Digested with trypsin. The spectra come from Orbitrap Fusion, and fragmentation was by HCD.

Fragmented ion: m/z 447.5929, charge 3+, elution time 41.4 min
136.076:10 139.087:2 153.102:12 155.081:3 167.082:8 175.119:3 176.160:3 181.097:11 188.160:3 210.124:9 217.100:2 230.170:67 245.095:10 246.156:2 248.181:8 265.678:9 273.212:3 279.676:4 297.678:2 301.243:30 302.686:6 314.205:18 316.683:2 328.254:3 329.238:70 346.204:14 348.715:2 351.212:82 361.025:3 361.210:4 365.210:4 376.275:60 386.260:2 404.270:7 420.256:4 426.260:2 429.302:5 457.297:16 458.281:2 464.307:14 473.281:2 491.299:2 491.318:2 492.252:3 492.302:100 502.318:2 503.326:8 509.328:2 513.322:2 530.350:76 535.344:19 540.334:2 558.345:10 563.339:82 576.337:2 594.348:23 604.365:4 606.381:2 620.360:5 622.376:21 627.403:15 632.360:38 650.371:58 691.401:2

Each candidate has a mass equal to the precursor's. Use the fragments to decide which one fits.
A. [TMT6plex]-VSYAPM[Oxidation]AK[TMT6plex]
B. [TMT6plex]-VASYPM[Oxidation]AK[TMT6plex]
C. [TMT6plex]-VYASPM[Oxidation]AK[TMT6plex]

Result: C, [TMT6plex]-VYASPM[Oxidation]AK[TMT6plex]. Matching the b and y ions to the spectrum gives 7 for A, 7 for B and 9 for C.

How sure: confident, 99%
Annotation: 136.076 is imm. Y; 217.100 is int(PM[Oxidation]-CO); 230.170 is intact tag; 245.095 is int(PM[Oxidation]); 265.678 is y3-CH4SO 2+; 297.678 is y3 2+; 301.243 is a1; 314.205 is y4-CH4SO 2+; 329.238 is b1; 346.204 is y4 2+; 376.275 is y1; 426.260 is p-CH4SO 3+; 429.302 is y2-H2O; 464.307 is a2; 492.302 is b2; 530.350 is y3-CH4SO; 535.344 is a3; 563.339 is b3; 576.337 is y3-H2O; 594.348 is y3; 622.376 is a4; 627.403 is y4-CH4SO; 632.360 is b4-H2O; 650.371 is b4; 691.401 is y4